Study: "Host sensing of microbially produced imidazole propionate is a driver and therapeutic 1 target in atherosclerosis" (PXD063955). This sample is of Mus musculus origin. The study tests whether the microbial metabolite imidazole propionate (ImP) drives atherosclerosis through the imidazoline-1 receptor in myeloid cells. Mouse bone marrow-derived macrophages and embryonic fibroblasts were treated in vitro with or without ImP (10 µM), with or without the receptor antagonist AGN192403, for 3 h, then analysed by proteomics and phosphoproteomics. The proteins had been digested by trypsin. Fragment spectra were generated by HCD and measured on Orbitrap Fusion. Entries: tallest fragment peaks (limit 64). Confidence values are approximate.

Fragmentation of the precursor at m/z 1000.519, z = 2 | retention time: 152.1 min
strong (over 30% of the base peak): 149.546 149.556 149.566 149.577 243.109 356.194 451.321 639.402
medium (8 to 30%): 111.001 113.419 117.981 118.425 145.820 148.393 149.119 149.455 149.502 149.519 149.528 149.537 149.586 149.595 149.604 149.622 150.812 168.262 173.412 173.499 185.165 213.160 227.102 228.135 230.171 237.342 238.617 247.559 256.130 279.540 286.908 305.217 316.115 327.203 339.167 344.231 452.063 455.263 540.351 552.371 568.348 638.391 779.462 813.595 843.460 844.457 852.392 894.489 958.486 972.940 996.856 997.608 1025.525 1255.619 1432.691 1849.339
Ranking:
1) VINQILTEMDGM[+15.9949]STK[+304.2071] (prob. 0.99)
Explained intensity: 34%
Cleavages seen: 9 of 14
Protein: Transitional endoplasmic reticulum ATPase (Vcp, Q01853)
Residues: 600-614
Taxon: Mus musculus
Neutral mass: 1999.023 Da
Peak identities:
a2: 185.17
b2: 213.16
cleaved tag: 305.22
b3: 327.20
int INQ: 356.19
y1: 451.32
b4: 455.26
a5: 540.35
y2: 552.37
b5: 568.35
y3: 639.40
y5-CH4SO: 779.46
y5: 843.46
b8-NH3: 894.49
y6: 958.49
y7-CH4SO: 1025.53
y9-CH4SO: 1255.62
y10: 1432.69